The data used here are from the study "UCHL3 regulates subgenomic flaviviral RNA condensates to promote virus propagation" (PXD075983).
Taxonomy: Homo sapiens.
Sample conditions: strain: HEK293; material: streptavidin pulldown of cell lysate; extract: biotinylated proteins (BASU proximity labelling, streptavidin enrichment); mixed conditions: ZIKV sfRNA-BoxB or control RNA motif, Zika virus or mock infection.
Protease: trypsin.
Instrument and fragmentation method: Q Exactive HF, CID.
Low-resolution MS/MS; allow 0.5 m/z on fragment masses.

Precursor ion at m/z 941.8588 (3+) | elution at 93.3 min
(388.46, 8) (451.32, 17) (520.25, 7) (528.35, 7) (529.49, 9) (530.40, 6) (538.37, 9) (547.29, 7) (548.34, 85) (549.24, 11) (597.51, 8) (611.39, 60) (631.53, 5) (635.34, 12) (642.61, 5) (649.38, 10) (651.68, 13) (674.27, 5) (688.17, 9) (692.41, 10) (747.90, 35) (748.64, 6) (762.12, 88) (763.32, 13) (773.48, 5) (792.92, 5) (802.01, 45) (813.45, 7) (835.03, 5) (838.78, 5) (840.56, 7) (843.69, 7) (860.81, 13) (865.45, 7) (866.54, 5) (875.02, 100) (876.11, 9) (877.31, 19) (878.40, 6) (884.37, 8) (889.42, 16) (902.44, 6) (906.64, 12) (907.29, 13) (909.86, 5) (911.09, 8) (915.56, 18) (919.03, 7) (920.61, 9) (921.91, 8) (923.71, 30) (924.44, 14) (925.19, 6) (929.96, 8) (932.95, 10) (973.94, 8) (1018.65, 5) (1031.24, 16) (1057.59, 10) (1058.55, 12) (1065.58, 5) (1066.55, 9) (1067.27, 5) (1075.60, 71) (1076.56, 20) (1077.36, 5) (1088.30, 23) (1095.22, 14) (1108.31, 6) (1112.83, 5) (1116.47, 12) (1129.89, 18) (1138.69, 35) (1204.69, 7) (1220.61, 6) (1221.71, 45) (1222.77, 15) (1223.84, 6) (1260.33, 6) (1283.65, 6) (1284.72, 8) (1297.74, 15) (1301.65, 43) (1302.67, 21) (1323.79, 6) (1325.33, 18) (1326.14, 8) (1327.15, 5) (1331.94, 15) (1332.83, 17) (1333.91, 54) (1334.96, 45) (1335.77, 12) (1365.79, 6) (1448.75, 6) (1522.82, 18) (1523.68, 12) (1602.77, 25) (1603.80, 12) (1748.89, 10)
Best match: (tmtpro)-GWSGPK(tmtpro)PGFPEPTNNTPK(tmtpro) (very high, 99%)
Molecular formula: C111[13C]21H202N26[15N]6O35; Calculated mass: 2822.5537 Da; Mass error: +0.3 ppm; Observed mass: 2822.555 Da; Residues whose order the peaks leave open: G1-S3, P5-K6, P7-G8, P10-E11
Matched peaks:
- b11²⁺, 875.02
- b9²⁺, 762.12
- y2, 548.34
- y7, 1075.60
- b6²⁺, 611.39
- b6, 1221.71
- y12²⁺, 802.01
- y9, 1301.65
- b16²⁺ or y16²⁺, 1138.69
- b12²⁺, 923.71
- y12, 1602.77
- b15²⁺, 1088.30
- y9+i, 1302.67
- y7+i, 1076.56
- b9, 1522.82
- y1, 451.32
- b14²⁺, 1031.24
- b6+i, 1222.77
- y15²⁺, 1095.22
- y9²⁺, 651.68
- y7-NH3, 1058.55
- b3, 635.34
- b9+i, 1523.68
- y12+i, 1603.80
- y2+i, 549.24
- b11, 1748.89
- y3, 649.38
- y7-H2O or y14-H2O²⁺, 1057.59
- b4, 692.41
- y14²⁺, 1066.55
- y7²⁺, 538.37
- b13²⁺, 973.94
- a2, 520.25
- y10, 1448.75
- y9-H2O, 1283.65
- y12-H2O²⁺, 792.92
- b4-H2O, 674.27